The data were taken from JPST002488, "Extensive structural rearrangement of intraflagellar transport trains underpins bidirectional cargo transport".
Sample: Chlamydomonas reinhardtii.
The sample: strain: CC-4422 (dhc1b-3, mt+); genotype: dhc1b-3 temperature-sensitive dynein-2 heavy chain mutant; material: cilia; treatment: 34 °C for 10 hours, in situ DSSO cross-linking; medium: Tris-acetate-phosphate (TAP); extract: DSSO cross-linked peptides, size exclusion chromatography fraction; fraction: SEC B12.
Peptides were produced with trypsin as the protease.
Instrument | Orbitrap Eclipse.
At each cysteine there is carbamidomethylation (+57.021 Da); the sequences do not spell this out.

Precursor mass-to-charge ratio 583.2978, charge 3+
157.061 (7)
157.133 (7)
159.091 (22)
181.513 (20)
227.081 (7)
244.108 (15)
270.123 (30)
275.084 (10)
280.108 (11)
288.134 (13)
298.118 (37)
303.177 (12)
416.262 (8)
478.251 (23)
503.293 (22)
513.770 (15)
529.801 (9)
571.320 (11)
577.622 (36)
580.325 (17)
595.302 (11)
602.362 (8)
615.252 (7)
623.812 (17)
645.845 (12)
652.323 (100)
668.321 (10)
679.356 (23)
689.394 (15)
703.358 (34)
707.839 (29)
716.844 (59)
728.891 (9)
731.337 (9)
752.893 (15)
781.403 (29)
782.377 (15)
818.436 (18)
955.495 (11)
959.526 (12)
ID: WGVDMTVAGTRPSAATK
Conf.: 90%
Modifications: none | Calculated monoisotopic mass: 1746.8723 Da | Mass error: -0.4 ppm | Explained intensity: 27% | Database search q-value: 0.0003
Ion assignments:
159.09	immonium W
244.11	b2+
529.80	y11++
571.32	y12-H2O++
577.62	precursor-NH3+++
580.33	y12++
645.85	y13++
703.36	y14++
752.89	y15++
781.40	y16++
959.53	y10+